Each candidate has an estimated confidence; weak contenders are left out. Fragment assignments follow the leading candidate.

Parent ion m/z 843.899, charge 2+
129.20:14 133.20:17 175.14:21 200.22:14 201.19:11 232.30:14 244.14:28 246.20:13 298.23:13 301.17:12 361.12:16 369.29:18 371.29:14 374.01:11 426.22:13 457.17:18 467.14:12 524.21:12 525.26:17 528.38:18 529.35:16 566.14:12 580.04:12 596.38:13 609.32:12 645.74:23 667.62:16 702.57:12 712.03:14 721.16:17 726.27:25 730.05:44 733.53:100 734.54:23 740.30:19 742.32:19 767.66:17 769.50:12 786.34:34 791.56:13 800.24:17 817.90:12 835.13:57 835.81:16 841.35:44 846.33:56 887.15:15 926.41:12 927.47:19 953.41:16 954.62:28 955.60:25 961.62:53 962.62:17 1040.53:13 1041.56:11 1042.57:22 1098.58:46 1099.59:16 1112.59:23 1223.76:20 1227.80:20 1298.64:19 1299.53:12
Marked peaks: 175.14 = y1; 246.20 = y2; 361.12 = a3; 371.29 = b3-H2O; 726.27 = b6; 730.05 = y13++; 733.53 = y7; 734.54 = y7 isotope; 786.34 = y14++; 835.13 = precursor-H2O++; 841.35 = b7; 846.33 = y8; 954.62 = b8; 961.62 = y9; 962.62 = y9 isotope; 1098.58 = y10; 1099.59 = y10 isotope; 1227.80 = y11; 1298.64 = y12; 1299.53 = y12 isotope
Peptide call: DLC(+57.02)AEHDIPTAAFAR, probability 99%
Molecular formula: C72H111N21O24S | Theoretical neutral mass: 1685.7832 Da | Intensity explained: 49% | Backbone bonds with an ion: 10 of 14 | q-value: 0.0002 | From protein: Phosphoribosylamine--glycine ligase (purD, A0AAX3WDQ7) | Order not shown by the fragments: P9-F13

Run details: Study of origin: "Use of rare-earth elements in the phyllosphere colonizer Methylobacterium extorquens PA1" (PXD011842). The sample was obtained from Methylorubrum extorquens PA1. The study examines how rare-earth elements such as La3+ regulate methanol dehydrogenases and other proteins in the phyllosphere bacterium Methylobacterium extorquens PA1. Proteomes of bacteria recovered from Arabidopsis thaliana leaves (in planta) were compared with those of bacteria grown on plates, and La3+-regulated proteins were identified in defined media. Recorded for this sample: strain: PA1; material: bacterial cells. Enzyme used for proteolysis: trypsin. Spectra from Orbitrap Fusion, fragmentation method HCD. Fragments were measured at unit resolution, so match them within 0.5 m/z.